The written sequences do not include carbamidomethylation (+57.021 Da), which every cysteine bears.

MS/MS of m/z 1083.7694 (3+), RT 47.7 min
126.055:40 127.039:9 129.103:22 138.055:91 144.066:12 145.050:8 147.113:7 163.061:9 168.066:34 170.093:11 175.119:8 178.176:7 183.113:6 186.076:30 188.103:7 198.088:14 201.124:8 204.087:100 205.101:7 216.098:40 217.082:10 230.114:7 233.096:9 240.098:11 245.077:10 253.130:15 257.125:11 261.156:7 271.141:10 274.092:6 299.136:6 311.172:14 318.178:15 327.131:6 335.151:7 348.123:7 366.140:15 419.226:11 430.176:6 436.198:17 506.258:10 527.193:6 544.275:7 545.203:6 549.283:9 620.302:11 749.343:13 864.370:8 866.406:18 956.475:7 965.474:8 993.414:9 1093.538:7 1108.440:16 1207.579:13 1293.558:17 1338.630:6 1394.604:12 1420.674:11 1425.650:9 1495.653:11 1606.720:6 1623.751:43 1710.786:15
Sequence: GGTMTDLDEQDDESMETTGKDEDENSTGNK (prob. 90%)
PTMs: none | Calculated monoisotopic mass: 3248.2729 Da | Mass error: +4.1 ppm | Share of listed intensity explained: 26% | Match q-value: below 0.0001 | Source protein: SWI/SNF complex subunit SMARCC2 (Smarcc2, Q6PDG5) | Residues: 374-403 | Species: Mus musculus | Observed mass: 3248.286 Da | Order taken from the database: G1-T3, M4-E16, G19-K20
Peak labels: 216.098: b3, 129.103: y1-18, 1293.558: y12, 1108.440: y10, 318.178: y3, 198.088: b3-18, 749.343: y7, 1394.604: y13, 620.302: y6, 1495.653: y14, 419.226: y4, 506.258: y5, 993.414: y9, 864.370: y8, 348.123: int(MTD), 261.156: y2, 147.113: y1, 188.103: a3, 545.203: b6-18, 430.176: b5-18

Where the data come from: Digestion enzyme: trypsin. Mass spectrometer: Orbitrap Fusion Lumos. Fragmentation method: HCD.